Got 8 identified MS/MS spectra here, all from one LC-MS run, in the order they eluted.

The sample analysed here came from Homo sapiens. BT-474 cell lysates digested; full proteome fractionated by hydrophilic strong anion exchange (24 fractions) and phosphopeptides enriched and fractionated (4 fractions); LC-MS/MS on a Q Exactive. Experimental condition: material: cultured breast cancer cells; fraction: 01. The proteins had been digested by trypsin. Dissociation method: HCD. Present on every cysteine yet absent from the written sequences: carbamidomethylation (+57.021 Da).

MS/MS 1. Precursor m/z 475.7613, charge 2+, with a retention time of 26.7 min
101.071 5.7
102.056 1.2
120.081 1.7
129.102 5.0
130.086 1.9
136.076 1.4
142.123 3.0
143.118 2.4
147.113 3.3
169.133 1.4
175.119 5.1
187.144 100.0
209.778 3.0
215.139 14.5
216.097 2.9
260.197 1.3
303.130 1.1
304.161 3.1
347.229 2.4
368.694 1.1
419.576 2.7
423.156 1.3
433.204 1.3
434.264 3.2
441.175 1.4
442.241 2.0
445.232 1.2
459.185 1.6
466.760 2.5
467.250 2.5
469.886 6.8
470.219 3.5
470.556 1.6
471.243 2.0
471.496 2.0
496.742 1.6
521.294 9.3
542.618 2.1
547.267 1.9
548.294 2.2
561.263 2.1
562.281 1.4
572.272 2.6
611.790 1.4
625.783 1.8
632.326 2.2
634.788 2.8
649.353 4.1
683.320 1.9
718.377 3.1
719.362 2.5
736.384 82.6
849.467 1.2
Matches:
* TISQSSSLK [almost certain, 99%]
Marked peaks: [(187.14, "a2"), (736.38, "y7"), (215.14, "b2"), (521.29, "y5"), (101.07, "imm. Q"), (129.10, "y1-H2O"), (649.35, "y6"), (147.11, "y1"), (434.26, "y4"), (718.38, "y7-H2O"), (216.10, "int SQ"), (467.25, "p-NH3(2+)"), (466.76, "p-H2O(2+)"), (719.36, "y7-NH3"), (347.23, "y3"), (632.33, "y6-NH3"), (130.09, "y1-NH3"), (260.20, "y2"), (849.47, "y8"), (368.69, "y7(2+)"), (303.13, "int SQS")]

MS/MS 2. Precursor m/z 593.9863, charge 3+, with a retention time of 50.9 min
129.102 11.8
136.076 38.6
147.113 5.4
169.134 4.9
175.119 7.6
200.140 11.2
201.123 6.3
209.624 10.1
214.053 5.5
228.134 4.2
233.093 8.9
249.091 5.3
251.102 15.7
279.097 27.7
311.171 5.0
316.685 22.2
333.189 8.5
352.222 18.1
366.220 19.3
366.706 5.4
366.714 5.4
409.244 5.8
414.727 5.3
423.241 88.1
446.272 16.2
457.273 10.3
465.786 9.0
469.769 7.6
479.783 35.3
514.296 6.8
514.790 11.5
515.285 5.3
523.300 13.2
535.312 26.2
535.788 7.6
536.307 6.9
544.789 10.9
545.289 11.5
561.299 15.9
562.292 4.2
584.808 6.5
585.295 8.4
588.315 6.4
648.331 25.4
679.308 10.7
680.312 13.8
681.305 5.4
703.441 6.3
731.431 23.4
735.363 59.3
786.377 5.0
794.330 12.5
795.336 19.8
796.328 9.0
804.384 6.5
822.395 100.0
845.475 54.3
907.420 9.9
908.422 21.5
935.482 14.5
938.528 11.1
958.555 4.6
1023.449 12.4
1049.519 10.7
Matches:
* LHRGAPVNISSSDLTGR [almost certain, 99%]
Marked peaks: [(822.40, "y8"), (423.24, "b8(2+)"), (735.36, "y7"), (845.48, "b8"), (479.78, "b9(2+)"), (535.31, "b5"), (648.33, "y6"), (731.43, "b7"), (316.69, "b6(2+)"), (366.22, "b7(2+)"), (446.27, "y4"), (561.30, "y5"), (935.48, "y9"), (523.30, "b10(2+)"), (514.79, "b10-NH3(2+)"), (200.14, "int NI-CO"), (1049.52, "y10"), (333.19, "y3"), (175.12, "y1"), (514.30, "b10-H2O(2+)"), (804.38, "y8-H2O"), (588.32, "p-NH3(3+)"), (703.44, "a7"), (201.12, "int IS"), (414.73, "b8-NH3(2+)"), (311.17, "int PVN"), (958.56, "b9"), (228.13, "int NI")]

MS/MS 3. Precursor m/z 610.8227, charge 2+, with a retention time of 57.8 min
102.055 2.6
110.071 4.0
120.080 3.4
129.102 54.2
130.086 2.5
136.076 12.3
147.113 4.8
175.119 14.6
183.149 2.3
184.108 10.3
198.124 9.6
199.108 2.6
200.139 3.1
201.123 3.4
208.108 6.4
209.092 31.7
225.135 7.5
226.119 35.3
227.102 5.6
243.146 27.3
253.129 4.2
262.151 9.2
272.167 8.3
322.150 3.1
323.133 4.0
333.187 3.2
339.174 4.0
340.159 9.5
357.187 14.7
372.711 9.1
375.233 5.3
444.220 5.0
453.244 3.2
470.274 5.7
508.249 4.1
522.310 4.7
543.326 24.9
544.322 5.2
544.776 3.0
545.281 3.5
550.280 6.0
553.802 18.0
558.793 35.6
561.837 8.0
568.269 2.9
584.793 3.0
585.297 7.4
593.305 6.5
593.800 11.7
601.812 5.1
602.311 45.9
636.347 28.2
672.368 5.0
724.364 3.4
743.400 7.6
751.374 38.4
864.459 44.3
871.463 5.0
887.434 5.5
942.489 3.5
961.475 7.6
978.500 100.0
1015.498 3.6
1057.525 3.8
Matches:
* NKNIDNFLSR [almost certain, 99%]
Marked peaks: [(978.50, "y8"), (602.31, "p-NH3(2+)"), (864.46, "y7"), (751.37, "y6"), (226.12, "b2-NH3"), (636.35, "y5"), (243.15, "b2"), (553.80, "y9(2+)"), (357.19, "b3"), (175.12, "y1"), (340.16, "b3-NH3"), (262.15, "y2"), (961.48, "y8-NH3"), (225.14, "b2-H2O"), (585.30, "b5"), (470.27, "b4"), (375.23, "y3"), (601.81, "p-H2O(2+)"), (339.17, "b3-H2O"), (120.08, "imm. F"), (201.12, "int LS"), (453.24, "b4-NH3"), (568.27, "b5-NH3")]
Another precursor seems to contribute: YGARNPLDAGAAEPIASR (3+), giving y3 333.19, y5 543.33, y6 672.37, y7 743.40, y9 871.46, b8 887.43, b10 1015.50, y11 1057.53

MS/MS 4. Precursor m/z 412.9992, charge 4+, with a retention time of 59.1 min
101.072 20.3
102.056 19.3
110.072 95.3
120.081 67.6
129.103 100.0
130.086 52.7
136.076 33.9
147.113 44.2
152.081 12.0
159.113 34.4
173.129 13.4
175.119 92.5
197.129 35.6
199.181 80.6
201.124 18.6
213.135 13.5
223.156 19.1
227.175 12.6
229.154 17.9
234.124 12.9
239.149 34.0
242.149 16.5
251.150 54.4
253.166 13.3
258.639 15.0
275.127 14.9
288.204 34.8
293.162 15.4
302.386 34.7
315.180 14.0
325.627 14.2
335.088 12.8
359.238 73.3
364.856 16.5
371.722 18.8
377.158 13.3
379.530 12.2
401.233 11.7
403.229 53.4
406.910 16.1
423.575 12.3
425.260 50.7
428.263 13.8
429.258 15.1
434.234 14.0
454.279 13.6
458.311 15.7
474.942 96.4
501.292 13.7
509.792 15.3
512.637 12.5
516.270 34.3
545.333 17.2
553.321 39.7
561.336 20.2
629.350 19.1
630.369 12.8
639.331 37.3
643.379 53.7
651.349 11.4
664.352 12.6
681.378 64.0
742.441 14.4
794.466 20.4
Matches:
* LLHHIQLLQQHLR [almost certain, 99%]
Marked peaks: [(474.94, "y11(3+)"), (110.07, "imm. H"), (175.12, "y1"), (199.18, "a2"), (681.38, "y5"), (251.15, "b4(2+)"), (643.38, "y10(2+)"), (425.26, "y3"), (553.32, "y4"), (288.20, "y2"), (516.27, "int HHIQ"), (794.47, "y6"), (101.07, "imm. Q"), (371.72, "b6(2+)"), (242.15, "b4-H2O(2+)"), (509.79, "y8-NH3(2+)"), (429.26, "y10(3+)"), (275.13, "int HH"), (742.44, "b6"), (428.26, "b7(2+)"), (501.29, "b4"), (454.28, "y7(2+)"), (213.14, "y3(2+)"), (227.18, "b2"), (664.35, "y5-NH3"), (512.64, "y12(3+)")]

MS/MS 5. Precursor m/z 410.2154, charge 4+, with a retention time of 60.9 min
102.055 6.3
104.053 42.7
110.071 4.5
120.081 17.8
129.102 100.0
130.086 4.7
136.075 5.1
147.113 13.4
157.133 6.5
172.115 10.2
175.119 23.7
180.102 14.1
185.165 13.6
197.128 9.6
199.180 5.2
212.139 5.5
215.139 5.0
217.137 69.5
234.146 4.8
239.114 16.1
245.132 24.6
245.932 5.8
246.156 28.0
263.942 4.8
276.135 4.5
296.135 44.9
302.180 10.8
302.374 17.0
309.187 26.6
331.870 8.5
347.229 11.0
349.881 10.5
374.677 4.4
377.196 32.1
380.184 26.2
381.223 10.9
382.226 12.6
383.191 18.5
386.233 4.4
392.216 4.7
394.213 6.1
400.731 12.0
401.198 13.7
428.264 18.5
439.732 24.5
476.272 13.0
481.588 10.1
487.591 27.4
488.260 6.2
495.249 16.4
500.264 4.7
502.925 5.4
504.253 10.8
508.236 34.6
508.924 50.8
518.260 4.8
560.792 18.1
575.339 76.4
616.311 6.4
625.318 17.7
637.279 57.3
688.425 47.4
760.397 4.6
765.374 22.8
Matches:
* IM(+15.99)KELEIKEMMAR [almost certain, 99%]
Marked peaks: [(637.28, "y5"), (508.92, "y12(3+)"), (104.05, "imm. M"), (508.24, "y4"), (377.20, "y3"), (246.16, "y2"), (439.73, "y7(2+)"), (175.12, "y1"), (765.37, "y6"), (383.19, "y6(2+)"), (560.79, "y9(2+)"), (625.32, "y10(2+)"), (495.25, "y8-H2O(2+)"), (504.25, "y8(2+)"), (197.13, "b2-CH4SO"), (616.31, "y10-H2O(2+)"), (102.06, "imm. E"), (394.21, "p-CH4SO(4+)"), (518.26, "b4"), (760.40, "b6"), (374.68, "y6-NH3(2+)")]

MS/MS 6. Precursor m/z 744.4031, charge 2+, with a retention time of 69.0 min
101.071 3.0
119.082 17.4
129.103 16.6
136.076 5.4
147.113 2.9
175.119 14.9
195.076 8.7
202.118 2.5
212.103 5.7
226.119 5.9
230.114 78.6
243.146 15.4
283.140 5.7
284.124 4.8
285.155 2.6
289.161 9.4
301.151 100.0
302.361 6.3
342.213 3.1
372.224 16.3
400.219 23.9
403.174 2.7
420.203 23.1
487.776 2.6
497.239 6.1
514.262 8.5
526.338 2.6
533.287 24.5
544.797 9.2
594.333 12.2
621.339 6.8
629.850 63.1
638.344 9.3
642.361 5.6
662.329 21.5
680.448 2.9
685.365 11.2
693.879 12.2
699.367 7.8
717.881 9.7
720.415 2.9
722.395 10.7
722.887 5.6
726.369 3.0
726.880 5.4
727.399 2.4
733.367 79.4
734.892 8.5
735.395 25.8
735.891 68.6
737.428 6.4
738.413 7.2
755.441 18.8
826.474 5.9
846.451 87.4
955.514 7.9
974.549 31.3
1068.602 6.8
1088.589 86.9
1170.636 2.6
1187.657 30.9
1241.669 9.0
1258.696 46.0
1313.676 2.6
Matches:
* TQAVNKLAEIMNR [almost certain, 99%]
Marked peaks: [(301.15, "b3"), (846.45, "y7"), (1088.59, "y9"), (733.37, "y6"), (230.11, "b2"), (735.89, "p-NH3(2+)"), (629.85, "y11(2+)"), (1258.70, "y11"), (974.55, "y8"), (1187.66, "y10"), (735.40, "p-H2O(2+)"), (533.29, "y4"), (400.22, "b4"), (420.20, "y3"), (662.33, "y5"), (755.44, "b7"), (372.22, "a4"), (243.15, "int NK"), (175.12, "y1"), (693.88, "y12(2+)"), (594.33, "y10(2+)"), (685.37, "y12-NH3(2+)"), (289.16, "y2"), (544.80, "y9(2+)"), (1241.67, "y11-NH3"), (514.26, "b5"), (955.51, "b9"), (738.41, "b7-NH3"), (1068.60, "b10"), (621.34, "y11-NH3(2+)"), (737.43, "b7-H2O"), (497.24, "b5-NH3"), (826.47, "b8"), (283.14, "b3-H2O"), (212.10, "b2-H2O"), (642.36, "b6"), (284.12, "b3-NH3"), (342.21, "int VNK"), (101.07, "imm. Q"), (403.17, "y3-NH3"), (487.78, "y8(2+)"), (285.16, "int AVN"), (1170.64, "y10-NH3"), (202.12, "a2")]

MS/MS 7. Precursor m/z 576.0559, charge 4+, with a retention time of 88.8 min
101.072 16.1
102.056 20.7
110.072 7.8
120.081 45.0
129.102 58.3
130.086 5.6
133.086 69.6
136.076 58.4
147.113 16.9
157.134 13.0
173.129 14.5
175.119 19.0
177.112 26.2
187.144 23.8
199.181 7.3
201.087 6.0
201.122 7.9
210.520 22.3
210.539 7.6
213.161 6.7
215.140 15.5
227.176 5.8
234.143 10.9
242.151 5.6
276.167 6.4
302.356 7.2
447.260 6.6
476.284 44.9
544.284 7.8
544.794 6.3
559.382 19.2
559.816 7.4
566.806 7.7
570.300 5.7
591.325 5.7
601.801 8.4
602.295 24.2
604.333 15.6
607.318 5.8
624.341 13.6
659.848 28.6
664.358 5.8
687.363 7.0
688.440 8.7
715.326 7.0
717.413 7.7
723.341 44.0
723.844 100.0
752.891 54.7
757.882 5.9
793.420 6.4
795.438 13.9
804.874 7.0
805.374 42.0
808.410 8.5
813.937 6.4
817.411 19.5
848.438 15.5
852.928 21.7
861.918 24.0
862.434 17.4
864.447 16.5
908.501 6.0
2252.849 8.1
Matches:
* QKIVQAEGEAEAAKMLGEALSK [highly likely, 90%]
Marked peaks: [(129.10, "y1-H2O"), (752.89, "y15(2+)"), (120.08, "b2-H2O(2+)"), (659.85, "y13(2+)"), (177.11, "b3-NH3(2+)"), (852.93, "y17(2+)"), (102.06, "imm. E"), (817.41, "y16(2+)"), (147.11, "y1"), (101.07, "a1"), (604.33, "y6"), (624.34, "y12(2+)"), (234.14, "y2"), (808.41, "y16-H2O(2+)"), (201.12, "y4-NH3(2+)"), (717.41, "y7"), (559.82, "y11(2+)"), (130.09, "y1-NH3")]

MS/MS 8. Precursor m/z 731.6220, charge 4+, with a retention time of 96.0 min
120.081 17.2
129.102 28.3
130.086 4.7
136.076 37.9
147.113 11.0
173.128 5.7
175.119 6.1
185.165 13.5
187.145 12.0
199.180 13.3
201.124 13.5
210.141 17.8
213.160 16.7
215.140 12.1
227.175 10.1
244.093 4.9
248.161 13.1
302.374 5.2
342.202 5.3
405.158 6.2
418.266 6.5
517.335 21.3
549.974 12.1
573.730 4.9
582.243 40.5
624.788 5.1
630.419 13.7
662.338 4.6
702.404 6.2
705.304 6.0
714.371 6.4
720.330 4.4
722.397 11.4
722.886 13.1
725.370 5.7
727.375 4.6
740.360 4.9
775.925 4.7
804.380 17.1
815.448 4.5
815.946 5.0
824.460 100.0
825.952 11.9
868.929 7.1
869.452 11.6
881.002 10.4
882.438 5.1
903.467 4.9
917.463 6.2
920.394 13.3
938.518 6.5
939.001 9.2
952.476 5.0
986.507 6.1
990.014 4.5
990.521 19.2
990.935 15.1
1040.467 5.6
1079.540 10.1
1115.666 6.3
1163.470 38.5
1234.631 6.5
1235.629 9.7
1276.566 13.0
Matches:
* YNFHGTAEQDLPFCKGDVLTIVAVTK [almost certain, 99%]
Marked peaks: [(824.46, "y15(2+)"), (582.24, "b10(2+)"), (1163.47, "b10"), (136.08, "imm. Y"), (129.10, "y1-H2O"), (517.34, "y5"), (120.08, "imm. F"), (213.16, "int VL"), (990.94, "b17(2+)"), (630.42, "y6"), (185.17, "int VL-CO"), (201.12, "y4-NH3(2+)"), (920.39, "b8"), (248.16, "y2"), (1276.57, "b11"), (549.97, "y15(3+)"), (215.14, "int LT"), (187.15, "int LT-CO"), (147.11, "y1"), (881.00, "y16(2+)"), (938.52, "y17(2+)"), (418.27, "y4"), (1115.67, "y11"), (702.40, "y13(2+)"), (405.16, "int PFC"), (705.30, "int PFCKGD"), (1040.47, "b18(2+)"), (815.95, "y15-NH3(2+)"), (573.73, "b10-NH3(2+)"), (244.09, "int QD"), (775.93, "y14(2+)"), (130.09, "y1-NH3"), (727.38, "p-NH3(4+)"), (815.45, "y15-H2O(2+)")]